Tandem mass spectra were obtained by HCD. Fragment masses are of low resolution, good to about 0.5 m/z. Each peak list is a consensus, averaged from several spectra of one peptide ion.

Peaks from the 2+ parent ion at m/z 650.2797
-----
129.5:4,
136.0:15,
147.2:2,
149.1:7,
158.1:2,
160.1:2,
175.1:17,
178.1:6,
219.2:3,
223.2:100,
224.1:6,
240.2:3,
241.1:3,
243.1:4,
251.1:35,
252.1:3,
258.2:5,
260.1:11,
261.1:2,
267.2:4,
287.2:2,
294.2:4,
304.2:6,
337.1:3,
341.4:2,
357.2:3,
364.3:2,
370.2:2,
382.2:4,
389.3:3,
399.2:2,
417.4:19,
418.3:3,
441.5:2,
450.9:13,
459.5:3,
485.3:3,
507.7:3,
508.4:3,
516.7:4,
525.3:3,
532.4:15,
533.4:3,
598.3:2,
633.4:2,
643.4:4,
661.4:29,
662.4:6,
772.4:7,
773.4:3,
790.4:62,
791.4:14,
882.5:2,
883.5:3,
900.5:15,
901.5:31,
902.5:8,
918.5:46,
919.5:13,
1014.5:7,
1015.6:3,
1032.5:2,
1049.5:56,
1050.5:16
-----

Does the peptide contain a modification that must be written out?
None.

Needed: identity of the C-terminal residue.
R (arginine).

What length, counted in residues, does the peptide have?
Peptide length = 10 residues.

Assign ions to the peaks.
y1: 175.1
y2: 304.2
y3: 417.4
y4: 532.4
y5: 661.4
y6: 790.4
y7: 918.5
y8: 1049.5
y8^2: 525.3
b2: 251.1
b3: 382.2
b7: 883.5
y2-17: 287.2
y3-18: 399.2
y5-18: 643.4
y6-18: 772.4
y7-18: 900.5
y7-17: 901.5
y7-18^2: 450.9
y8-17: 1032.5
b3-18: 364.3
a2: 223.2
immonium Y: 136.0
y3 iso1: 418.3
y4 iso1: 533.4
y5 iso1: 662.4
y6 iso1: 791.4
y7-17 iso1: 902.5
y7 iso1: 919.5
y8 iso1: 1050.5

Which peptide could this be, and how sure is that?
SYMQEEDLER
Chance of being right: 99%

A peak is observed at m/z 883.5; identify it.
The signal at m/z 883.5 corresponds to b7, namely the first 7 residues (SYMQEED), charge 1+.

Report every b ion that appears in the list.
b2, b3 and b7.

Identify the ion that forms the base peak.
The m/z 223.2 peak is a2, meaning the first 2 residues (SY), charge 1+, minus CO.

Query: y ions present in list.
y1, y2, y3, y4, y5, y6, y7 and y8.